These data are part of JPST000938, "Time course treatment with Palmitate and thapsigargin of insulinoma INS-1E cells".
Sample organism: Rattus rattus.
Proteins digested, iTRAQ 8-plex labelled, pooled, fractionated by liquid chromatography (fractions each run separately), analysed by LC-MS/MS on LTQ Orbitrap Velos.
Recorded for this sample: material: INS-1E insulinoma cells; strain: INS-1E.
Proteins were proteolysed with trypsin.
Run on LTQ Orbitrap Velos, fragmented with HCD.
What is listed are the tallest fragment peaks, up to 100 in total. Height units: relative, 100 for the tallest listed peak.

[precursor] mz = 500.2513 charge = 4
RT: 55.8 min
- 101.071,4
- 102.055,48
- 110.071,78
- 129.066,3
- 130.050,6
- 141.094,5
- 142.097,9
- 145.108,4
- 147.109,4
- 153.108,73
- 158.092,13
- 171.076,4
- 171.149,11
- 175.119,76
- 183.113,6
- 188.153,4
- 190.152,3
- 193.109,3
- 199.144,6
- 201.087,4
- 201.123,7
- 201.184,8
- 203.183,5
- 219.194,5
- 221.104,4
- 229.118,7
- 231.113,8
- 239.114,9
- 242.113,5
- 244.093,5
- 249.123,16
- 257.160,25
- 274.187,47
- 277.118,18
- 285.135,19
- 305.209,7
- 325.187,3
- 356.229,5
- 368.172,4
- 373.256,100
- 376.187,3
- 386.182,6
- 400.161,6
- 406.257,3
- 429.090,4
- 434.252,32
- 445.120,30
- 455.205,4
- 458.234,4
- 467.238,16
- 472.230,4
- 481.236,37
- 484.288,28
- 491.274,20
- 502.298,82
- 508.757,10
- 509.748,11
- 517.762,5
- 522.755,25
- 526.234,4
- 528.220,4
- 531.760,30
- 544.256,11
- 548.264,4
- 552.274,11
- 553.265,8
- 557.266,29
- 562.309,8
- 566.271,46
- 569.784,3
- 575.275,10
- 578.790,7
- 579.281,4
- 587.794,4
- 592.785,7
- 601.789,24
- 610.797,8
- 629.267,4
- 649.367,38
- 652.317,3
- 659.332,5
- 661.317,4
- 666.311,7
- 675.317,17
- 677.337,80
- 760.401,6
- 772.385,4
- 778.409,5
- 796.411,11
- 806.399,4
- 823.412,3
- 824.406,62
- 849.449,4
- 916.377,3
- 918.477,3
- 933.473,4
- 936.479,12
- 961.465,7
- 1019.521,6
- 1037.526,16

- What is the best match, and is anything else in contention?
  (+304.21)-EGADFHTSAEFEVVR
How sure: firm, 99%

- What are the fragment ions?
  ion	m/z
int(GA-CO)	101.071
immonium E	102.055
immonium H	110.071
int(GA)	129.066
y1-NH3+	158.092
int(VV-CO)	171.149
y1+	175.119
int(VV)	199.144
int(AE)	201.087
int(EV-CO)	201.123
int(HT-H2O)	221.104
int(EV)	229.118
int(HT)	239.114
int(GAD)	244.093
int(EF-CO)	249.123
y2-NH3+	257.160
y2+	274.187
int(EF)	277.118
int(FH)	285.135
whole tag	305.209
y5++	325.187
y3-NH3+	356.229
int(FHT-H2O)	368.172
y3+	373.256
int(FEV)	376.187
int(FHT)	386.182
int(DFH)	400.161
a1+	406.257
b1+	434.252
b6-H2O++	472.230
b6++	481.236
y4-H2O+	484.288
b2+	491.274
y4+	502.298
b7-H2O++	522.755
b7++	531.760
b3+	562.309
b8-H2O++	566.271
b8++	575.275
y10-H2O++	578.790
y10-NH3++	579.281
y10++	587.794
b9-H2O++	601.789
b9++	610.797
y5+	649.367
y11-H2O++	652.317
b4-H2O+	659.332
b10-H2O++	666.311
b10++	675.317
b4+	677.337
y6-H2O+	760.401
y6+	778.409
a5+	796.411
b5-H2O+	806.399
b5+	824.406
y7+	849.449
y8-H2O+	918.477
a6+	933.473
y8+	936.479
b6+	961.465
y9-H2O+	1019.521
y9+	1037.526

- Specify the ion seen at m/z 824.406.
  The ion b5+ gives the peak at m/z 824.406; it corresponds to the first 5 residues (EGADF), charge 1+.

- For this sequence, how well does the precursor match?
  Against the calculated m/z of 500.2522, the error is -1.8 ppm.

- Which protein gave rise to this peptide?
  Beta-centractin (Actr1b, B2RYJ7, Rattus norvegicus), residues 201 to 215.